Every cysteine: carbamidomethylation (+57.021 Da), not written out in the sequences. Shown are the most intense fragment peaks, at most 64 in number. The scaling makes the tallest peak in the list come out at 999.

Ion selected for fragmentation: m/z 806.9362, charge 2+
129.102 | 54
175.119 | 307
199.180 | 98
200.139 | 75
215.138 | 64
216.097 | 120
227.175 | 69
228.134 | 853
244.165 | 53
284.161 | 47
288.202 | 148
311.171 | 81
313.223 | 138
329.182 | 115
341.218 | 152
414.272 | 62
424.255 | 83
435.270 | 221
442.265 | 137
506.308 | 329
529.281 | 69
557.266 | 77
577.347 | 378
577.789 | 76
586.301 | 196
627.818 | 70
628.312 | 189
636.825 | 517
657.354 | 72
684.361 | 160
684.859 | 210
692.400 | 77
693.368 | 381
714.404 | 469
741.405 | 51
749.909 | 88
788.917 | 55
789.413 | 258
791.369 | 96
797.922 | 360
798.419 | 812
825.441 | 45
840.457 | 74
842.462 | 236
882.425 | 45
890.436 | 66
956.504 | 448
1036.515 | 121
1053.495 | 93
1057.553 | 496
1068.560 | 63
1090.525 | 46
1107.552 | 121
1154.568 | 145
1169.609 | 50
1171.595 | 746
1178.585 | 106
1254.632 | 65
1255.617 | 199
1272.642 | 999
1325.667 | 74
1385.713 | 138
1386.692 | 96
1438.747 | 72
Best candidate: GGLLTNTNQHAAFLR
Conf.: high, 99%
Other contenders: -
Molecular formula: C70H113N23O21; Calculated monoisotopic mass: 1611.8481 Da; Explained intensity: 89%; Cleavages seen: 13 of 14; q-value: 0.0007; Precursor neutral mass: 1611.858 Da; Order not fixed by the main ion series: none
Ion assignments:
- y1, 175.119
- y2, 288.202
- y3, 435.270
- y4, 506.308
- y5, 577.347
- y6, 714.404
- y7, 842.462
- y8, 956.504
- y9, 1057.553
- y9^2, 529.281
- y10, 1171.595
- y10^2, 586.301
- y11, 1272.642
- y11^2, 636.825
- y12^2, 693.368
- y13^2, 749.909
- b3, 228.134
- b4, 341.218
- b5, 442.265
- b7, 657.354
- b10, 1036.515
- b11, 1107.552
- b12, 1178.585
- b13, 1325.667
- b14, 1438.747
- y7-NH3, 825.441
- y10-NH3, 1154.568
- y10-NH3^2, 577.789
- y11-H2O, 1254.632
- y11-NH3, 1255.617
- y11-H2O^2, 627.818
- y11-NH3^2, 628.312
- y12-H2O^2, 684.361
- y12-NH3^2, 684.859
- b5-H2O, 424.255
- b9-NH3, 882.425
- b11-NH3, 1090.525
- a3, 200.139
- a4, 313.223
- a5, 414.272
- precursor-H2O^2, 797.922
- precursor-NH3^2, 798.419
- internal-LL-CO, 199.180
- internal-LT, 215.138
- internal-TN, 216.097
- internal-LL, 227.175
- internal-LTN-H2O, 311.171
- internal-LTN, 329.182

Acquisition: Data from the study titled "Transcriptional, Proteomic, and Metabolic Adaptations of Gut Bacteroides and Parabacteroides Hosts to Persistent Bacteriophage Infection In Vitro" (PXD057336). The digesting enzyme was trypsin. Mass spectrometer Orbitrap Exploris 480, fragmentation HCD.